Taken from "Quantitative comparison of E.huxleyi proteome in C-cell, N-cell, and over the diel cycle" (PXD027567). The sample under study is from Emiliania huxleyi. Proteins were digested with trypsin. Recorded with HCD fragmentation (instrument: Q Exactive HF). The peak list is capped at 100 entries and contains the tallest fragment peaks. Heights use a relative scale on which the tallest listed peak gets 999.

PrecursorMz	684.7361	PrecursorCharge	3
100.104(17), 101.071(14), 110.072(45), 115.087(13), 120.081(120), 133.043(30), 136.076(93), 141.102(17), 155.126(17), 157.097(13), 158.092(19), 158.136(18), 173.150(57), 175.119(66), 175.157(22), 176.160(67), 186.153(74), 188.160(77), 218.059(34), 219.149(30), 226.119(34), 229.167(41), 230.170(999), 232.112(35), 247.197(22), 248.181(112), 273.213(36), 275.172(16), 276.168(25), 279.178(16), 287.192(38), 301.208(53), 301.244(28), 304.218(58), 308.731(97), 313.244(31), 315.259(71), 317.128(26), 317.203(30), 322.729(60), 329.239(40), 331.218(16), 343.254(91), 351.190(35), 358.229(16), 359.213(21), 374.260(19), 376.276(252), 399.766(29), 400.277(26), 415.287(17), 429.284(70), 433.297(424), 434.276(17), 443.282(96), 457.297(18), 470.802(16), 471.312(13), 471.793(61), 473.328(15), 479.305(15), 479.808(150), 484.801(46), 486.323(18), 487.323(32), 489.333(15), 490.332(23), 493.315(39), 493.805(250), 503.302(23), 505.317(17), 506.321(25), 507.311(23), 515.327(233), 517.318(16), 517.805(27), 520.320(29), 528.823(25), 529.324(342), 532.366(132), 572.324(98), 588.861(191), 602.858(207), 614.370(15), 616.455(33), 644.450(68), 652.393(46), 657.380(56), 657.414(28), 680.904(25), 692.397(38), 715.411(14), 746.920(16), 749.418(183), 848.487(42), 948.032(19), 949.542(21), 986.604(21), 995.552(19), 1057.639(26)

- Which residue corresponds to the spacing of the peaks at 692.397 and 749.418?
  The gap amounts to 57.021; the matching residue is glycine (G) at residue mass 57.021.

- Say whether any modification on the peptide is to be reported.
  Yes, it is modified: a TMT 6/10/11-plex tag on the N-terminus, a TMT 6/10/11-plex tag on K2, carbamidomethylation on C11 and a TMT 6/10/11-plex tag on K14.

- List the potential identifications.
  [TMT6plex]-GK[TMT6plex]PGSTAFVGC[Carbamidomethyl]VGK[TMT6plex] 99%

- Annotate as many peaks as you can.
  120.081 -> immonium F, 133.043 -> immonium C(cam), 230.170 -> tag ion, 287.192 -> b1, 317.128 -> VGC[Carbamidomethyl] internal, 322.729 -> b2^2, 376.276 -> y1, 399.766 -> b4^2, 415.287 -> y2-18, 433.297 -> y2, 434.276 -> b5-18^2, 443.282 -> b5^2, 484.801 -> b6-18^2, 493.805 -> b6^2, 520.320 -> b7-18^2, 529.324 -> b7^2, 532.366 -> y3, 602.858 -> b8^2, 616.455 -> a2, 644.450 -> b2, 652.393 -> b9^2, 680.904 -> b10^2, 692.397 -> y4, 749.418 -> y5, 848.487 -> y6, 986.604 -> b6, 995.552 -> y7, 1057.639 -> b7